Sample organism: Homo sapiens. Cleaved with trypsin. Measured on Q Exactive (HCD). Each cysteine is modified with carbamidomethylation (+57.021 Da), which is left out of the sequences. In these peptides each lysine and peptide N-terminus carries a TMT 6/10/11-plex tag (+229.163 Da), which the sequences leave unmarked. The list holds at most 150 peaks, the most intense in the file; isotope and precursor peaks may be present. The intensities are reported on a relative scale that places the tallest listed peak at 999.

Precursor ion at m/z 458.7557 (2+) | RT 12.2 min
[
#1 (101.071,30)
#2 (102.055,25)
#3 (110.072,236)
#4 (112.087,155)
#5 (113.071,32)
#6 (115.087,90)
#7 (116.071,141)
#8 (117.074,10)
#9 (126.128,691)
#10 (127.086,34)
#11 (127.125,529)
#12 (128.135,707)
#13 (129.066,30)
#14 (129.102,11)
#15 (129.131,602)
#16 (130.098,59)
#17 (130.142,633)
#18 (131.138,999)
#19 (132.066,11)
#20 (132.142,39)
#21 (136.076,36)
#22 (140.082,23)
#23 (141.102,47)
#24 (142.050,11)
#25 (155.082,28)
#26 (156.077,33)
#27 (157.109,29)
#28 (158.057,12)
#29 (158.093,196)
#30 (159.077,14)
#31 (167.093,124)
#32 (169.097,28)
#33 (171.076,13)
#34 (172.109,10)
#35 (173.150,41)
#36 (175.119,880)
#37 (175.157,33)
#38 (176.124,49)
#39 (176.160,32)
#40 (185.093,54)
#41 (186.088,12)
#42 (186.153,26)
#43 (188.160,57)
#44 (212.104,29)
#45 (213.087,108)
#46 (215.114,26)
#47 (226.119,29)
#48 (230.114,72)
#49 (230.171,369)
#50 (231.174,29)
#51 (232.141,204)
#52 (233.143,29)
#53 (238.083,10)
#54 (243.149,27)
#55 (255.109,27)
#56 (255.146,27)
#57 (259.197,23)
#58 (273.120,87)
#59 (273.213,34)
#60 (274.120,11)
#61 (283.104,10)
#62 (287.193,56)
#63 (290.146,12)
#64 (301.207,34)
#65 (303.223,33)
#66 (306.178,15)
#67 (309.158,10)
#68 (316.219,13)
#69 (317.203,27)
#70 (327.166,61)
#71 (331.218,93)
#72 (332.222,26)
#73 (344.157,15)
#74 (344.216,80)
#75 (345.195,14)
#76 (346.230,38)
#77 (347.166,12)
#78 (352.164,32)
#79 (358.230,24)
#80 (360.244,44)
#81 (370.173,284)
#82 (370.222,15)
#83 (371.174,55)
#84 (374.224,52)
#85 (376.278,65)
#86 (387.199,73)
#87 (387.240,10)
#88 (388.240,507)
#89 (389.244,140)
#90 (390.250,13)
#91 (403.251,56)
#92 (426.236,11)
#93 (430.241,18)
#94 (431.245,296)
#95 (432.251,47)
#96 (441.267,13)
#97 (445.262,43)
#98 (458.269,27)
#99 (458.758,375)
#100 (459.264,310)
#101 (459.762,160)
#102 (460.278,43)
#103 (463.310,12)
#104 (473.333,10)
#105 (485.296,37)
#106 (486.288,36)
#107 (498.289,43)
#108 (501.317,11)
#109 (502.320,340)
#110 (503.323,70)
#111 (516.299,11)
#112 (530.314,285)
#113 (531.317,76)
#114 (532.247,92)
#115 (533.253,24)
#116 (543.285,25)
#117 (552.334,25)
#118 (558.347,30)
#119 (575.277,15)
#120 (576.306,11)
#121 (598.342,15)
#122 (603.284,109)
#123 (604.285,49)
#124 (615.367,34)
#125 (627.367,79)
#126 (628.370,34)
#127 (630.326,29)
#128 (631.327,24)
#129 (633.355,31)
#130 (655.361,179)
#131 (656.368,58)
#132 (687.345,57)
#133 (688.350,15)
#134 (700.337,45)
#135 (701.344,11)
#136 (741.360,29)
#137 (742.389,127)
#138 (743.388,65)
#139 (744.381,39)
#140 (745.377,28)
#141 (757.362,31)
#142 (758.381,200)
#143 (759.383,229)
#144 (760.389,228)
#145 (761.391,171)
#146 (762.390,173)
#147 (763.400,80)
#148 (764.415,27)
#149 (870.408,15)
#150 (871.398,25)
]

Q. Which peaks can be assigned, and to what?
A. 112.087 = Imm-R-NH3; 126.128 = reporter; 127.125 = reporter; 128.135 = reporter; 129.131 = reporter; 130.142 = reporter; 131.138 = reporter; 132.142 = reporter M+1; 157.109 = y1-H2O; 158.093 = y1-NH3; 175.119 = y1; 176.124 = y1 M+1; 230.171 = cleaved tag; 231.174 = cleaved tag M+1; 259.197 = a1; 273.120 = y2-NH3; 274.120 = y2-NH3 M+1; 287.193 = b1; 290.146 = y2; 346.230 = a2; 370.173 = y3-NH3; 371.174 = y3-NH3 M+1; 374.224 = b2; 387.199 = y3; 403.251 = a3; 431.245 = b3; 432.251 = b3 M+1; 458.758 = prec^2; 459.264 = prec^2 M+1; 459.762 = prec^2 M+2; 502.320 = a4; 503.323 = a4 M+1; 530.314 = b4; 531.317 = b4 M+1; 543.285 = y5; 627.367 = b5; 628.370 = b5 M+1; 630.326 = y6; 631.327 = y6 M+1; 742.389 = b6; 743.388 = b6 M+1

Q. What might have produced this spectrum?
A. GSGVPDR
Reliability: firm
Close rivals: none

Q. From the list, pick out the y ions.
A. y1, y2, y3, y5 and y6.